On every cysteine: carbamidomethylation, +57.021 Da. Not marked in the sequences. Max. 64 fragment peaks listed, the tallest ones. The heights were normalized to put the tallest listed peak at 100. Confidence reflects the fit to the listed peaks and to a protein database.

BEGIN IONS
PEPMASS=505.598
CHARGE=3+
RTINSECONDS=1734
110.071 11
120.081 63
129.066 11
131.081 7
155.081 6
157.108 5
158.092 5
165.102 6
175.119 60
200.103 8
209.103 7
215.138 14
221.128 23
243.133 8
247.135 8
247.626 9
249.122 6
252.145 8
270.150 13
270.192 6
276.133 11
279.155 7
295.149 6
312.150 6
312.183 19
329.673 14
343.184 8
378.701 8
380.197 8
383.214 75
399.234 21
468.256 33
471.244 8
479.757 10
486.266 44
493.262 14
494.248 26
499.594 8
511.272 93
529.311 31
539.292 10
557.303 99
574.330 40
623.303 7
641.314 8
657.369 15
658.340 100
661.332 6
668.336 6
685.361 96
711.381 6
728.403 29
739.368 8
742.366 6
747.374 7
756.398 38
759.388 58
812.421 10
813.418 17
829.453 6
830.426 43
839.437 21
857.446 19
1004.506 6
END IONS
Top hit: RLESAQATFQAHR 99%
Elemental formula: C64H103N23O20 | Calculated monoisotopic mass: 1513.7750 Da | Bonds covered: 10 of 12 | Taxon: Homo sapiens | Observed mass: 1513.772 Da | Order taken from the database: R1-L2, A11-H12
Peak identities: 110.071 (immonium H), 120.081 (immonium F), 157.108 (y1-H2O), 158.092 (y1-NH3), 175.119 (y1), 200.103 (AQ internal), 209.103 (AH internal), 215.138 (LE-CO internal), 221.128 (TF-CO internal), 243.133 (LE internal), 247.626 (y4-NH3^2+), 249.122 (TF internal), 270.150 (b5-H2O^2+), 270.192 (b2), 276.133 (FQ internal), 279.155 (b5^2+), 295.149 (y2-NH3), 329.673 (y5^2+), 343.184 (b6^2+), 378.701 (b7^2+), 380.197 (y6^2+), 383.214 (y3), 399.234 (b3), 468.256 (b4-H2O), 486.266 (b4), 493.262 (y4-H2O), 494.248 (y4-NH3), 499.594 (prec-H2O^3+), 511.272 (y4), 529.311 (a5), 539.292 (b5-H2O), 557.303 (b5), 623.303 (y11^2+), 641.314 (y5-NH3), 657.369 (a6), 658.340 (y5), 668.336 (b6-NH3), 685.361 (b6), 728.403 (a7), 739.368 (b7-NH3), 742.366 (y6-NH3), 756.398 (b7), 759.388 (y6), 812.421 (y7-H2O), 829.453 (a8), 830.426 (y7), 839.437 (b8-H2O), 857.446 (b8), 1004.506 (b9)

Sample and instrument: The biological material was derived from Homo sapiens. Ion dissociation was performed by HCD.